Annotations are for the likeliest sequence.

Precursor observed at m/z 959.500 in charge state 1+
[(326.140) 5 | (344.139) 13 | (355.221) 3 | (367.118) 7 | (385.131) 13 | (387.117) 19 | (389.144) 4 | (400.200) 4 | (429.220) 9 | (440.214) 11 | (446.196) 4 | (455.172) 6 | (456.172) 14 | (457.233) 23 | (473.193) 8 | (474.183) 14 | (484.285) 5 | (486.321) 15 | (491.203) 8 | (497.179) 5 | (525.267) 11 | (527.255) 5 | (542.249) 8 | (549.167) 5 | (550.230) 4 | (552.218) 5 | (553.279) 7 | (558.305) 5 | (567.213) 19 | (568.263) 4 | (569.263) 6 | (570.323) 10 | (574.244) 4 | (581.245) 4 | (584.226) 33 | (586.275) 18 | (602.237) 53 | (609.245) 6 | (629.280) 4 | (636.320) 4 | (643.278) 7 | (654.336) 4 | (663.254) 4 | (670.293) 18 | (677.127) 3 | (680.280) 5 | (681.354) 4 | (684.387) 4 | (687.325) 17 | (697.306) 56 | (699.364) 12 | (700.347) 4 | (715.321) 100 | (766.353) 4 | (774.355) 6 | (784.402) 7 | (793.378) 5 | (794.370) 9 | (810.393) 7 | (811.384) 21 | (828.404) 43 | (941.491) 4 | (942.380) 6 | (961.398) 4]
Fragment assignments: 486.32 (y4); 474.18 (b5); 602.24 (b6); 715.32 (b7); 828.40 (b8); 684.39 (y7-NH3); 385.13 (b4-H2O); 456.17 (b5-H2O); 584.23 (b6-H2O); 697.31 (b7-H2O); 810.39 (b8-H2O); 811.38 (b8-NH3); 574.24 (a6); 687.33 (a7); 941.49 (p-H2O)
Call: EESGAQLLL
Match confidence: toss-up, 45%
Also possible: something else (toss-up, 55%)
Precursor neutral mass: 958.493 Da

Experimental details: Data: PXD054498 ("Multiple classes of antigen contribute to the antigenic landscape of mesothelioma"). Sample source (organism): Homo sapiens. Recorded for this sample: material: pleural effusion cells; clinical group: epithelioid malignant pleural mesothelioma; extract: HLA class I peptides (W6/32 immunoprecipitation). Was there a digestion step? No, the peptides were measured without protease treatment. Spectra from Bruker Daltonics timsTOF series.